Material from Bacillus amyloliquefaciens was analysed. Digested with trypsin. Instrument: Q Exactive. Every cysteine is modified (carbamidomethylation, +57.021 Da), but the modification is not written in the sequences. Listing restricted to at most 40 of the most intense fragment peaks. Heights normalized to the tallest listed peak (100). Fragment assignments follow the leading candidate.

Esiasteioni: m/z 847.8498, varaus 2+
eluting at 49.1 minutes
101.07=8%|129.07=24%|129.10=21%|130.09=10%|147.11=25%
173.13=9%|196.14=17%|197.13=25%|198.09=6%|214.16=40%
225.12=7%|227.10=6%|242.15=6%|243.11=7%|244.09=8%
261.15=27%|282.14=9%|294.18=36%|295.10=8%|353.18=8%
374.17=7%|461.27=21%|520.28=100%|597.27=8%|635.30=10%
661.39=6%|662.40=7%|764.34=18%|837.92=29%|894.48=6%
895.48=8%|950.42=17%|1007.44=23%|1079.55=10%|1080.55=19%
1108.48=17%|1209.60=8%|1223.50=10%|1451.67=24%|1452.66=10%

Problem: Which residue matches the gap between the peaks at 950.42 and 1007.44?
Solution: Gap 57.02: glycine (G), residue mass 57.02.

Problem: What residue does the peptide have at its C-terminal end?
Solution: K, that is, lysine.

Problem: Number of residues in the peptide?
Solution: Length: 15 residues.

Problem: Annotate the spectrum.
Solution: 147.11 y1 +K, 294.18 y2 +F, 520.28 y4 +PE, 635.30 y5 +D, 764.34 y6 +E, 950.42 y7 +W, 1007.44 y8 +G, 1108.48 y9 +T, 1223.50 y10 +D, 244.09 b3 +EGG, 129.10 y1-H2O, 130.09 y1-NH3, 227.10 internal PE, 374.17 internal PEF

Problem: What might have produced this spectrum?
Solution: EGGNNDTGWEDPEFK (99%)

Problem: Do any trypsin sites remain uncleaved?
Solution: The peptide contains none.

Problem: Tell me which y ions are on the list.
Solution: y1, y2, y4, y5, y6, y7, y8, y9 and y10.

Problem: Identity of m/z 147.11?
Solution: That's y1 at m/z 147.11, in other words the last residue (K), charge 1+.